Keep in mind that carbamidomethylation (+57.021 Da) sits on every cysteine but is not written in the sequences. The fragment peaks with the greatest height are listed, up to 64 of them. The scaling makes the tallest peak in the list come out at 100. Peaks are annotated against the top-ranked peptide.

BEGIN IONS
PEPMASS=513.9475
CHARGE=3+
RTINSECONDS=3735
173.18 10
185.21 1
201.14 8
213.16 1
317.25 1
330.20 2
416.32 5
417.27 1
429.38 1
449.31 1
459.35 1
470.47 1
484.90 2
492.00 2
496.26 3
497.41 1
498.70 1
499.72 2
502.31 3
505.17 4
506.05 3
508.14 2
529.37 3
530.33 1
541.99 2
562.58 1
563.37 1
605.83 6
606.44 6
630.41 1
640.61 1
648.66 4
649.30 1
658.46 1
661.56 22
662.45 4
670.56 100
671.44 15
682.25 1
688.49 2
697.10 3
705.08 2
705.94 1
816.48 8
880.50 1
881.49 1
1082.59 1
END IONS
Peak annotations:
416.32 y4
529.37 y5
541.99 y10++
605.83 y11++
670.56 y12++
201.14 b2
705.08 b13++
661.56 y12-H2O++
173.18 a2
508.14 parent-H2O+++
417.27 y4 13C
530.33 y5 13C
Putative peptide: SLEKPPDDELVKGL (prob. 0.99)
Mods: none; Chemical formula: C68H114N16O24; Monoisotopic mass: 1538.8192 Da; Precursor mass error: +1.0 ppm; Bonds covered: 6 of 13; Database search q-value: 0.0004; Residues the ladder does not order: S1-L2, P5-E9, V11-G13

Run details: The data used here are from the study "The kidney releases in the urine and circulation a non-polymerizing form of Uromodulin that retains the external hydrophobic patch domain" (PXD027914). Organism: Homo sapiens. Sample details: method: Orbitrap Fusion Lumos, chymotrypsin digest, CID. enzyme=chymotrypsin. The data were collected using CID fragmentation. Fragment tolerance: 0.5 m/z.